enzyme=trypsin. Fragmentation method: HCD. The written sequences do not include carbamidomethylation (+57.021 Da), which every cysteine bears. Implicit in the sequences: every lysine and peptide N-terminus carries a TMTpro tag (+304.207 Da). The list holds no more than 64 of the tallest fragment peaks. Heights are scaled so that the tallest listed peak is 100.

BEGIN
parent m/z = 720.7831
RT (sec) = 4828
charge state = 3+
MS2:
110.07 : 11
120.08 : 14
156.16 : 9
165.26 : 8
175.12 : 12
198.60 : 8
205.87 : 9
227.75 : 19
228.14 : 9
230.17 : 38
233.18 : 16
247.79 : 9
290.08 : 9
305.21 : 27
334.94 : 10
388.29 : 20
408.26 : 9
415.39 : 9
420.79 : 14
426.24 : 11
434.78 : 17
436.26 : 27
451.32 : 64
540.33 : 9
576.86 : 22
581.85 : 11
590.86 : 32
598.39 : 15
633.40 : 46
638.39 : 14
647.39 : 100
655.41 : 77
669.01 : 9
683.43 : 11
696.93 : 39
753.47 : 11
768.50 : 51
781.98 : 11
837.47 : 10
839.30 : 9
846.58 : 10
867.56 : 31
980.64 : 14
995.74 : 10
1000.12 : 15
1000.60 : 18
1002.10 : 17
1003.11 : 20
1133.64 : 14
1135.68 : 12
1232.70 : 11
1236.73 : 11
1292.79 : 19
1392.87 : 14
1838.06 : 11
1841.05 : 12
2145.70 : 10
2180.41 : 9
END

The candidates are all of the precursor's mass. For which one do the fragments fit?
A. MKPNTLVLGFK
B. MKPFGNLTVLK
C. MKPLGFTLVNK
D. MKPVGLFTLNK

Choice A (MKPNTLVLGFK).

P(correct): 0.99
Peak identities: {"F immonium": 120.08, "tag ion": 305.21, "a1": 408.26, "int(PNTL)": 426.24, "b2(2+)": 434.78, "b1": 436.26, "y1": 451.32, "b4(2+)": 540.33, "b5-H2O(2+)": 581.85, "b5(2+)": 590.86, "y2": 598.39, "y3-NH3": 638.39, "b6(2+)": 647.39, "y3": 655.41, "b7(2+)": 696.93, "b8(2+)": 753.47, "y4": 768.50, "b9(2+)": 781.98, "y5": 867.56, "y6": 980.64, "y9": 1292.79, "b7": 1392.87}